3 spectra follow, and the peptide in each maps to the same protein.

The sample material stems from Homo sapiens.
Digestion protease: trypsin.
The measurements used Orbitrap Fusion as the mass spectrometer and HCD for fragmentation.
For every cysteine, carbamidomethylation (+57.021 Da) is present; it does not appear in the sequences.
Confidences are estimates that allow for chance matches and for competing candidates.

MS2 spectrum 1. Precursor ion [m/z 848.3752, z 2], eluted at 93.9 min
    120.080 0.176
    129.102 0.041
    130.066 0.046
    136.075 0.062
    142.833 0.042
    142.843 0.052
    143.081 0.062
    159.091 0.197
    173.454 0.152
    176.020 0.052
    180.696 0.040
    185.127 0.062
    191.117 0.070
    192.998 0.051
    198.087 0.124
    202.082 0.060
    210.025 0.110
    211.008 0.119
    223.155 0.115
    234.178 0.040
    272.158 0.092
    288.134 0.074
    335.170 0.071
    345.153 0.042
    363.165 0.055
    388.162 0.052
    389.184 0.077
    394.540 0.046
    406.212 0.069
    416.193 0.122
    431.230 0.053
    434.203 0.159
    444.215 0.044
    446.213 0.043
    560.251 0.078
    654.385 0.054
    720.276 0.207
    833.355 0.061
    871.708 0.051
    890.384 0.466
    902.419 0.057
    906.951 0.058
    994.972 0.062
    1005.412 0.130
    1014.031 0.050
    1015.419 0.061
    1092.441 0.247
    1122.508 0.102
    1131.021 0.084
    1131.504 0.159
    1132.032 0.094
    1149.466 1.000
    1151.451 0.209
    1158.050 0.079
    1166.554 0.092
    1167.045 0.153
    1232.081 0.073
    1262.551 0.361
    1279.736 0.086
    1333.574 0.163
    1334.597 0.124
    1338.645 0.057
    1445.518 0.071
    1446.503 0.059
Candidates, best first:
1. GSAFAIGSDGLCCQSR[+10.0083] (confident, 99%)
Annotation: 1149.466 -> y10, 890.384 -> y7, 1262.551 -> y11, 1092.441 -> y9, 720.276 -> y5, 120.080 -> immonium F, 1333.574 -> y12, 434.203 -> b5, 1005.412 -> y8, 198.087 -> b3-H2O, 416.193 -> b5-H2O, 272.158 -> y2, 560.251 -> y4, 335.170 -> a4, 185.127 -> y1, 833.355 -> y6, 363.165 -> b4, 345.153 -> b4-H2O

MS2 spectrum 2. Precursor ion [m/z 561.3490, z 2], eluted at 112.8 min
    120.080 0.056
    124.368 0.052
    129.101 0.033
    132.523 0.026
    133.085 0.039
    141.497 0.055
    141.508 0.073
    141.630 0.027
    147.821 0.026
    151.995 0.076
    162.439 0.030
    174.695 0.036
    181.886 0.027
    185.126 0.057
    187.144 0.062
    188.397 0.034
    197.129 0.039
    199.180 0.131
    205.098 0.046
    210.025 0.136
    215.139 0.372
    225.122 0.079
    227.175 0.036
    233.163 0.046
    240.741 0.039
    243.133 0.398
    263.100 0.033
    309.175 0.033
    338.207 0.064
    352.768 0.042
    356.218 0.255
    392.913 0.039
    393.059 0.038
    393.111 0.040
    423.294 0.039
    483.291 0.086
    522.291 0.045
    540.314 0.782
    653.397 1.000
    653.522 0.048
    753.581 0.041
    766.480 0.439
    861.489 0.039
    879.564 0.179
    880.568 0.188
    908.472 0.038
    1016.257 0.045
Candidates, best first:
1. ELLIIGGVAAR[+10.0083] (confident, 99%)
Annotation: 653.397 -> y7, 540.314 -> y6, 766.480 -> y8, 243.133 -> b2, 215.139 -> a2, 356.218 -> b3, 880.568 -> y9 13C, 879.564 -> y9, 199.180 -> internal-LL-CO, 483.291 -> y5, 225.122 -> b2-H2O, 338.207 -> b3-H2O, 185.126 -> y1, 227.175 -> internal-LL

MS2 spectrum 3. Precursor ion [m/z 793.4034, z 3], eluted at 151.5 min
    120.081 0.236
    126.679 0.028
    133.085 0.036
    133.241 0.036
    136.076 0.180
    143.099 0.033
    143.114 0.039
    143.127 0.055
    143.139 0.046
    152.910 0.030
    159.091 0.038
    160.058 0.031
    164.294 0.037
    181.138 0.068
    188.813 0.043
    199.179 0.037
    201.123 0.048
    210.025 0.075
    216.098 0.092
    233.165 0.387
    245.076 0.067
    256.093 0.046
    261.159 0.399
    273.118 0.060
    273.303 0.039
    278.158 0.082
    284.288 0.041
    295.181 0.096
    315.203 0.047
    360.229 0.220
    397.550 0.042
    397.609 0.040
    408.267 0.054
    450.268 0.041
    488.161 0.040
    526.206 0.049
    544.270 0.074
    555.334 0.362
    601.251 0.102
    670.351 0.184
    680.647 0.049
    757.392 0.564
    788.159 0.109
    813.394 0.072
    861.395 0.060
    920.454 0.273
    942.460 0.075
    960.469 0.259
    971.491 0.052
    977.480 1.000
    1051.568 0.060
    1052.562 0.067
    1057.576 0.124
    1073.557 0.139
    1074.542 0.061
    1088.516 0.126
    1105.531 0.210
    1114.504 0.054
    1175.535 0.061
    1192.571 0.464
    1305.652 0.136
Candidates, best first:
1. FLVLDEADGLLSQGYSDFINR[+6.0201] (confident, 99%)
Annotation: 977.480 -> y8, 757.392 -> y6, 1192.571 -> y10, 261.159 -> b2, 233.165 -> a2, 555.334 -> y4, 920.454 -> y7, 960.469 -> b9, 120.081 -> immonium F, 360.229 -> b3, 1105.531 -> y9, 670.351 -> y5, 136.076 -> immonium Y, 1073.557 -> b10, 1305.652 -> y11, 1088.516 -> y9-NH3, 295.181 -> y2, 216.098 -> internal-SQ, 278.158 -> y2-NH3, 942.460 -> b9-H2O, 544.270 -> y9-H2O++, 181.138 -> y1, 245.076 -> internal-DE, 1175.535 -> y10-NH3, 273.118 -> internal-SQG, 408.267 -> y3, 201.123 -> internal-LS

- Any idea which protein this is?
  ATP-dependent RNA helicase DDX1 (DDX1, Q92499).

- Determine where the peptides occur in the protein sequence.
  GSAFAIGSDGLCCQSR (99-114), ELLIIGGVAAR (320-330), FLVLDEADGLLSQGYSDFINR (366-386).

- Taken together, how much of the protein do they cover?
  Residue count: 48 covered of 740 total (6%).